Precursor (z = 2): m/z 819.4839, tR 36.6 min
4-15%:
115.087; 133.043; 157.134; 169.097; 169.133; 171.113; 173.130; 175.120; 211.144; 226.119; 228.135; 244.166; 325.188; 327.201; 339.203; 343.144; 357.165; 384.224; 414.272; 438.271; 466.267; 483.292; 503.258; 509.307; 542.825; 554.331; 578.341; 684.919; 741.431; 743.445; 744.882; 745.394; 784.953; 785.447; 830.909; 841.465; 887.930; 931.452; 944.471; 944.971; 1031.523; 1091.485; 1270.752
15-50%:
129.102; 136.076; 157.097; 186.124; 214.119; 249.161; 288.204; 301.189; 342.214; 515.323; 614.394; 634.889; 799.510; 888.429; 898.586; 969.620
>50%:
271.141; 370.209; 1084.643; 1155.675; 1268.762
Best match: GVNVLADAVK(+57.02)VTLGPK
ID confidence: 90%
Chemical formula: C73H128N20O22 | Precursor error: +1.2 ppm | Matched intensity: 67% | Bond coverage: 13 of 15 | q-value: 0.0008 | Measured neutral mass: 1636.953 Da
Peaks accounted for: a2 at 129.10, b2 at 157.10, internal-AV at 171.11, internal-VN-28 at 186.12, internal-VN at 214.12, y2 at 244.17, b3 at 271.14, y3 at 301.19, internal-NVL at 327.20, a4 at 342.21, b4 at 370.21, y4 at 414.27, b5-17 at 466.27, b5 at 483.29, y5 at 515.32, y10^2 at 542.83, b6 at 554.33, y11^2 at 578.34, y6 at 614.39, y12^2 at 634.89, y14^2 at 741.43, y7 at 799.51, y8 at 898.59, y9 at 969.62, y10 at 1084.64, y11 at 1155.68, y12 at 1268.76

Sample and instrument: Cleavage enzyme: trypsin. Recorded with HCD fragmentation (instrument: Q Exactive).